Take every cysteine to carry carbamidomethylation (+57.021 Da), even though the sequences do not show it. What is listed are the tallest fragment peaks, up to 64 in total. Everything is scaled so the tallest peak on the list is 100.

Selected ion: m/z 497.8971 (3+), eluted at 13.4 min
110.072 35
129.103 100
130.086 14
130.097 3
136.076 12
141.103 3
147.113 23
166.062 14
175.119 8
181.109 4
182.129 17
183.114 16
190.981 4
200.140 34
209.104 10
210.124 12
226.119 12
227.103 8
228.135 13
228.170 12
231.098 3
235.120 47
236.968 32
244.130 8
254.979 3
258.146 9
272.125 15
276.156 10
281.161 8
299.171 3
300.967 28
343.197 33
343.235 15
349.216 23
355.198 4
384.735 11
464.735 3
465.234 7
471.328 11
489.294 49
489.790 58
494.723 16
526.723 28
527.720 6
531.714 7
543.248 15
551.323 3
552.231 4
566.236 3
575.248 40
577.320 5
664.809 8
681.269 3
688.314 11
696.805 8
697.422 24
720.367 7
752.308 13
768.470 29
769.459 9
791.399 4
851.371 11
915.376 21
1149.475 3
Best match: VKDPHYAEM[+15.9949]EEK
Assignment confidence: 99%
Monoisotopic mass: 1490.6711 Da | Precursor error: -1.1 ppm | Intensity explained: 42% | Backbone bonds with an ion: 10 of 11 | Protein match: Chromodomain-helicase-DNA-binding protein 3 (CHD3, Q12873) | Organism: Homo sapiens
Fragment matches: 147.113 = y1, 276.156 = y2, 552.231 = y4, 681.269 = y5, 752.308 = y6, 915.376 = y7, 526.723 = y8^2, 1149.475 = y9, 575.248 = y9^2, 696.805 = y11^2, 228.170 = b2, 343.197 = b3, 577.320 = b5, 129.103 = y1-H2O, 130.086 = y1-NH3, 258.146 = y2-H2O, 688.314 = y6-CH4SO, 494.723 = y8-CH4SO^2, 543.248 = y9-CH4SO^2, 566.236 = y9-H2O^2, 664.809 = y11-CH4SO^2, 110.072 = Imm-H, 136.076 = Imm-Y

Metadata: Sample from Homo sapiens. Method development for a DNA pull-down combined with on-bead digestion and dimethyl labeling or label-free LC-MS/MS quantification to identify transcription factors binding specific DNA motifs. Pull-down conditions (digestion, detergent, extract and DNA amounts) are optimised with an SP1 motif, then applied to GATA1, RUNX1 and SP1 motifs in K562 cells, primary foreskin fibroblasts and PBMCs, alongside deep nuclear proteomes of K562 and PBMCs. Sample details: method: label-free. Proteolytic enzyme: trypsin. MS2 fragmentation method: HCD.